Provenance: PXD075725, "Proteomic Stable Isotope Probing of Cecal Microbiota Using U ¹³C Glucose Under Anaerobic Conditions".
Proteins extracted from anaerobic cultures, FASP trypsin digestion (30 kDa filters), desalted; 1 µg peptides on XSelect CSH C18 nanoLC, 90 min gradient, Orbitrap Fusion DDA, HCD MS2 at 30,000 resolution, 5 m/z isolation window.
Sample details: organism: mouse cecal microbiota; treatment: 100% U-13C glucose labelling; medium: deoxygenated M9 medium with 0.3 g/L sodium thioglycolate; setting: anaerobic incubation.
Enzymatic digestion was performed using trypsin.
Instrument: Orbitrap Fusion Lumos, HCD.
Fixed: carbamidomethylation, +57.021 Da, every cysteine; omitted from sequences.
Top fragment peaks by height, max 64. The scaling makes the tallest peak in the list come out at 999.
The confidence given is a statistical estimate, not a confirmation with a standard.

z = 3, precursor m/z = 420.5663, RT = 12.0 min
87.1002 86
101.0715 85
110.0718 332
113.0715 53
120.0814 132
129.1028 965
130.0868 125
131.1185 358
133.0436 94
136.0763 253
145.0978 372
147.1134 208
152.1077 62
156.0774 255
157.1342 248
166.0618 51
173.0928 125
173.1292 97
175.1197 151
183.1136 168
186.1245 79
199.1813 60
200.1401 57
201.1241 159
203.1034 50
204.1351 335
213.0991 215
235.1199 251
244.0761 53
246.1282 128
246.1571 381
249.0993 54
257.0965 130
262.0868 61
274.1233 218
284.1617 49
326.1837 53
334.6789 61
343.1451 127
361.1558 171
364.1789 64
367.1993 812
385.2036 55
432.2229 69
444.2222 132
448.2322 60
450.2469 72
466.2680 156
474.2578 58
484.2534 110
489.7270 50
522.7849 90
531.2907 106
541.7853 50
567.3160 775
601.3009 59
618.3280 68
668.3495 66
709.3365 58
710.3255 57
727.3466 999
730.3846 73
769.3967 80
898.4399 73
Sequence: SKPHVNIGTIGH
Reliability: 0.90
Lower-ranked matches: -
Formula: C55H90N18O16
Explained intensity: 11%
Backbone bonds with an ion: 7 of 11
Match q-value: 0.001
Precursor neutral mass: 1258.677 Da
Cleavage: one end was not made by the enzyme
Order not shown by the fragments: S1-K2, V5-I7, G8-T9
Assignments:
imm H: 110.0718
y1: 156.0774
y2: 213.0991
y3: 326.1837
b4: 450.2469
y9^2: 474.2578
y5: 484.2534
y10^2: 522.7849